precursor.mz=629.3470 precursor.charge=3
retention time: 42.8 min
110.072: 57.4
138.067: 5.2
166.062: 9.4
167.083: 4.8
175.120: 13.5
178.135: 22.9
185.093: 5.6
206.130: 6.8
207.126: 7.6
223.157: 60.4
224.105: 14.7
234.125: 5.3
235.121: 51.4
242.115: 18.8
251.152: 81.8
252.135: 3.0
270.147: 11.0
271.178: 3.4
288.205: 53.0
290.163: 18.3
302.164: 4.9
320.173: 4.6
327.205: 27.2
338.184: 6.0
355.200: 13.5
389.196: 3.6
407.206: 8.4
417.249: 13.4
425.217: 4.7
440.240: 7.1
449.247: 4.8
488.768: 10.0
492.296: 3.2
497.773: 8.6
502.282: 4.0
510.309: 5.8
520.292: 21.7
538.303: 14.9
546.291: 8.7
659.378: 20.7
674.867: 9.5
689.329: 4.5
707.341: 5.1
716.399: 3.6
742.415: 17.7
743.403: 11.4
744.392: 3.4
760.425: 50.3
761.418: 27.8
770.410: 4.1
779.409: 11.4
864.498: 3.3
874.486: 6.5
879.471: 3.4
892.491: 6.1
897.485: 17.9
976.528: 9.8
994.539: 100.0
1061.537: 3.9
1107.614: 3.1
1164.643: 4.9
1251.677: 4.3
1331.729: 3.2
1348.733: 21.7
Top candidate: HLSSIPSGLPHTLEELR (prob. 99%)
PTMs: none; Chemical formula: C83H136N24O26; Monoisotopic mass: 1885.0058 Da; Precursor mass error: +7.1 ppm; Backbone bonds with an ion: 15 of 16; Protein's organism: Homo sapiens; Observed mass: 1885.019 Da; Order not shown by the fragments: H1-L2
Matched peaks: y(1) = 175.120, y(2) = 288.205, y(3) = 417.249, y(4) = 546.291, y(5) = 659.378, y(6) = 760.425, y(7) = 897.485, y(7)++ = 449.247, y(8) = 994.539, y(8)++ = 497.773, y(9) = 1107.614, y(10) = 1164.643, y(11) = 1251.677, y(12) = 1348.733, y(12)++ = 674.867, b(2) = 251.152, b(3) = 338.184, b(4) = 425.217, b(5) = 538.303, b(8) = 779.409, b(9) = 892.491, y(2)-NH3 = 271.178, y(6)-H2O = 742.415, y(6)-NH3 = 743.403, y(7)-H2O = 879.471, y(7)-H2O++ = 440.240, y(8)-H2O = 976.528, y(8)-H2O++ = 488.768, b(3)-H2O = 320.173, b(4)-H2O = 407.206, b(5)-H2O = 520.292, b(9)-H2O = 874.486, a(2) = 223.157, a(5) = 510.309, a(9) = 864.498, internal PS-H2O = 167.083, internal PS = 185.093, internal PH-CO = 207.126, internal PSG-H2O = 224.105, internal PH = 235.121, internal PSG = 242.115, internal IPSG = 355.200, internal PHTLEE = 707.341, Imm-H = 110.072

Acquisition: The sample was sourced from Homo sapiens. For these spectra the fragmentation method was HCD.